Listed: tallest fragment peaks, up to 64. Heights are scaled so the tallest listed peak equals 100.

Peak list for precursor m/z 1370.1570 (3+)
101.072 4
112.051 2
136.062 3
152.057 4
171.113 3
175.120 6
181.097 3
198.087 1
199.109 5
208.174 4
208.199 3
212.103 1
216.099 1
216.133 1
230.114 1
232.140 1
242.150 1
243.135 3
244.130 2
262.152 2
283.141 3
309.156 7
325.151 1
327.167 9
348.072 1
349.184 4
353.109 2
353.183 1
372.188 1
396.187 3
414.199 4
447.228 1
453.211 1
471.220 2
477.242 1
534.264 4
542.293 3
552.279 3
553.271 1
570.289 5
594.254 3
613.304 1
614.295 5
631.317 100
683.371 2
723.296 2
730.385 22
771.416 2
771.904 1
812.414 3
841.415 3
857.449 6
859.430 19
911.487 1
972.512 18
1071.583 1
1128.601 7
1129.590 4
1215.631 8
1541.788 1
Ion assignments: immonium Q 101.07; int PT-CO 171.11; y1+ 175.12; int PT-H2O 181.10; int QS-H2O 198.09; int PT 199.11; int PGG 212.10; int QS 216.10; int TQ 230.11; int LQ 242.15; b2+ 243.14; int SGV 244.13; y2+ 262.15; int PGGA 283.14; int PTQ-H2O 309.16; int PTQ 327.17; y3+ 349.18; b3-H2O+ 353.18; int QSGV 372.19; int PTQS 414.20; int PTQSG 471.22; y5+ 477.24; y6+ 534.26; int PTQSGV 570.29; y7-H2O+ 613.30; y7-NH3+ 614.30; y7+ 631.32; y8+ 730.39; y9-H2O+ 841.42; y9+ 859.43; y10+ 972.51; y11+ 1071.58; y12+ 1128.60; y13+ 1215.63; y16+ 1541.79
Best match: ELQS[Phospho]GDEMDDDDES[Phospho]DDET[Phospho]DGEPTQSGVIEVPGGASSR, 0.60; else ELQS[Phospho]GDEMDDDDES[Phospho]DDETDGEPT[Phospho]QSGVIEVPGGASSR, 0.10; else ELQS[Phospho]GDEMDDDDESDDET[Phospho]DGEPT[Phospho]QSGVIEVPGGASSR, 0.05
Precursor neutral mass: 4107.449 Da

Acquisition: The biological source of the sample is Neurospora crassa. Experimental condition: strain: FGSC 2489; genotype: wild type; medium: Vogel's salts, pre-grown on 2% sucrose; treatment: D-glucose; dose: 2 mM; time: 2 minute; extract: IMAC phosphopeptide enrichment. Digestion protease: trypsin. Instrument: Q Exactive.